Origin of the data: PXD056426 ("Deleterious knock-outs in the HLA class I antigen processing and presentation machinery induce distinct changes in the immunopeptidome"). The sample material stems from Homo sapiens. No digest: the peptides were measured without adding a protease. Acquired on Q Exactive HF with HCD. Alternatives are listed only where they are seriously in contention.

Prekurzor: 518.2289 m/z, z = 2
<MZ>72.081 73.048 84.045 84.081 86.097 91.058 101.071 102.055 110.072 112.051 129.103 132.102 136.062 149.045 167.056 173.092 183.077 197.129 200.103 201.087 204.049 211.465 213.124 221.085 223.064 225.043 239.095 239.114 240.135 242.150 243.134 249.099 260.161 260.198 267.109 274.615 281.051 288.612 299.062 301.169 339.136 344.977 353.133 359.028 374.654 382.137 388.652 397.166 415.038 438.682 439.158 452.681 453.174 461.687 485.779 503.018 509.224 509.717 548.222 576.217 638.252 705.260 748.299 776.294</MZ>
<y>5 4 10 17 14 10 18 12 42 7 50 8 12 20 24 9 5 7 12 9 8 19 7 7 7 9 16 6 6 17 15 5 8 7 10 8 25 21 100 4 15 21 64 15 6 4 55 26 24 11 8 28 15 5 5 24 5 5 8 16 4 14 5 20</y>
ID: HEDGHEAQL [0.99]
Mods: none
Theoretical neutral mass: 1034.4417 Da
Error: +1.5 ppm
Matched intensity: 42%
Protein: POU domain, class 3, transcription factor 1 (POU3F1, Q03052)
Position in protein: 192-200
Precursor neutral mass: 1034.443 Da
Peak assignments: 353.133 -> b6^2, 388.652 -> b7^2, 110.072 -> immonium H, 452.681 -> b8^2, 288.612 -> b5^2, 776.294 -> b7, 101.071 -> immonium Q, 242.150 -> y2-H2O, 576.217 -> b5, 243.134 -> y2-NH3, 86.097 -> immonium L/I, 705.260 -> b6, 102.055 -> immonium E, 267.109 -> b2, 84.045 -> immonium E-H2O, 260.161 -> y2, 439.158 -> b4, 548.222 -> a5, 132.102 -> y1, 239.114 -> a2, 509.717 -> prec-NH3^2, 748.299 -> a7, 249.099 -> b2-H2O, 509.224 -> prec-H2O^2, 382.137 -> b3